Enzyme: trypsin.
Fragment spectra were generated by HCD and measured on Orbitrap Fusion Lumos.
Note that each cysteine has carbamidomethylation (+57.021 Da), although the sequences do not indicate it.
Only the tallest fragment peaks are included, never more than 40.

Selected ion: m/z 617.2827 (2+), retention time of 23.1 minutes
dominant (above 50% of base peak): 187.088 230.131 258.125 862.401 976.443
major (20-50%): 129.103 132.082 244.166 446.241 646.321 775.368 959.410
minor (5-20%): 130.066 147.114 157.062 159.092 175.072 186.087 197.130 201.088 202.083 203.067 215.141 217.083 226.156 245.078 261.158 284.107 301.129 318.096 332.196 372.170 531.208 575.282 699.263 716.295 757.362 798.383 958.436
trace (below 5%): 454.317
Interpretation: AWNSEAENANK (firm)
Modified residues: none
Monoisotopic mass: 1232.5422 Da
Precursor mass error: +7.0 ppm
Intensity explained: 72%
Bond coverage: 9 of 10
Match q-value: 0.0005
Measured neutral mass: 1232.551 Da
Order not fixed by the main ion series: A1-W2
Peaks accounted for: 976.443 [y9], 258.125 [b2], 230.131 [a2], 862.401 [y8], 646.321 [y6], 959.410 [y9-17], 129.103 [y1-18], 775.368 [y7], 446.241 [y4], 261.158 [y2], 159.092 [immonium W], 575.282 [y5], 958.436 [y9-18], 332.196 [y3], 147.114 [y1], 202.083 [NS internal], 217.083 [SE internal], 757.362 [y7-18], 301.129 [WN internal], 201.088 [EA internal], 372.170 [b3], 186.087 [NA internal]